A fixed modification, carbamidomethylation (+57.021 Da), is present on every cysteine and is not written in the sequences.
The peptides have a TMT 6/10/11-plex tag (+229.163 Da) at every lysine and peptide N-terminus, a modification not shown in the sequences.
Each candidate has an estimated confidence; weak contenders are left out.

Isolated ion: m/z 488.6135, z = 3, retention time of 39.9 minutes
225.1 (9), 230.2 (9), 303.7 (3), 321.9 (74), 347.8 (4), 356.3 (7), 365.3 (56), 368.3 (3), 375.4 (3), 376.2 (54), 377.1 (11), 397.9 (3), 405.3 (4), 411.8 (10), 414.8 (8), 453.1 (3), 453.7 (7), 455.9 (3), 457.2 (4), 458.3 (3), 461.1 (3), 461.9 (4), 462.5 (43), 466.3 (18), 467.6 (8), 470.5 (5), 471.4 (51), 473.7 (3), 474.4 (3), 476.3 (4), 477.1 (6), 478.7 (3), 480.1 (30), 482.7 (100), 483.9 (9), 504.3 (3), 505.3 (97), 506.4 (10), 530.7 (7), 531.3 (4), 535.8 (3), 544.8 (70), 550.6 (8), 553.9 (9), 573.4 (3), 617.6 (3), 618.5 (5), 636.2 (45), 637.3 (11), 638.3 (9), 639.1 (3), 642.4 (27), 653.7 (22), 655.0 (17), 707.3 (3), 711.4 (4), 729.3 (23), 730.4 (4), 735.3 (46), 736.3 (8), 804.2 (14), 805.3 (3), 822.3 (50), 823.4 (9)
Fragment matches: 376.2 y1 +K | 505.3 y2 +E | 642.4 y3 +H | 321.9 y3(2+) | 729.3 y4 +S | 365.3 y4(2+) | 414.8 y5(2+) +V | 636.2 b4 | 735.3 b5 +V | 822.3 b6 +S | 411.8 b6(2+) | 480.1 b7(2+) +H | 544.8 b8(2+) +E | 482.7 prec-H2O(3+) | 377.1 y1 iso1 | 506.4 y2 iso1 | 637.3 b4 iso1 | 730.4 y4 iso1 | 736.3 b5 iso1 | 823.4 b6 iso1
Putative peptide: ASTFVSHEK (confidence 99%)
Formula: C60[13C]8H108N14[15N]2O19
Calculated mass: 1462.8186 Da
Precursor error: +0.1 ppm
Intensity explained: 68%
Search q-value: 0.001
Organism: Mus musculus
Neutral mass: 1462.819 Da
Residues the ladder does not order: A1-F4

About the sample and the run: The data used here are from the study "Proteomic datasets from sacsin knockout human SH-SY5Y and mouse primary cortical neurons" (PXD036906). The sample was obtained from Mus musculus. For digestion, trypsin was used. Which fragmentation method? CID. Low-resolution MS/MS; allow 0.5 m/z on fragment masses.